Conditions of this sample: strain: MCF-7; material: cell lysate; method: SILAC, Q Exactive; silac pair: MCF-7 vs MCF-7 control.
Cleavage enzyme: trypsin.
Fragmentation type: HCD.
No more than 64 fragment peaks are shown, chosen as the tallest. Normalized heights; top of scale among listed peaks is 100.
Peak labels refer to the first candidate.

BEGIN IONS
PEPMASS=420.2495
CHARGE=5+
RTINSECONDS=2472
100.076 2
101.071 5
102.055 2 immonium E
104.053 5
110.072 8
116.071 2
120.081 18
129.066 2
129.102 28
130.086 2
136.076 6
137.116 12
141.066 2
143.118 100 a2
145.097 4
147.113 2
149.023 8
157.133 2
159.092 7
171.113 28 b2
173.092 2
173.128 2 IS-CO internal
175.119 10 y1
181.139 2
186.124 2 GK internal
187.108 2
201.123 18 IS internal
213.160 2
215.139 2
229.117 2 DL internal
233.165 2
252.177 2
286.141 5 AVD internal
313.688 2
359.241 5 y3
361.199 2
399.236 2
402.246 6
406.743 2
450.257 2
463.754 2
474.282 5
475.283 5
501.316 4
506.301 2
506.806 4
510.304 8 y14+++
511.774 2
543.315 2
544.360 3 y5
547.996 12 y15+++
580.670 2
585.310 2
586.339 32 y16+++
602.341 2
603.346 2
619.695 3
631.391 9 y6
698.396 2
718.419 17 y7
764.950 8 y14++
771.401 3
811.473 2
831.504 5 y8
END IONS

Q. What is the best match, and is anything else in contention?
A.
1. AVAVDLGNRKLEISSGKLAR: 0.99

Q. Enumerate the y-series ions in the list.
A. y1, y3, y5, y6, y7, y8, y14, y15 and y16.

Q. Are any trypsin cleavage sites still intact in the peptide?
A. The enzyme failed to cut after R9, K10 and K17, giving a count of 3.

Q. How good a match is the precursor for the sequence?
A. The m/z should be 420.2486 in theory, so the error is +2.2 ppm.

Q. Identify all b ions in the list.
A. b2.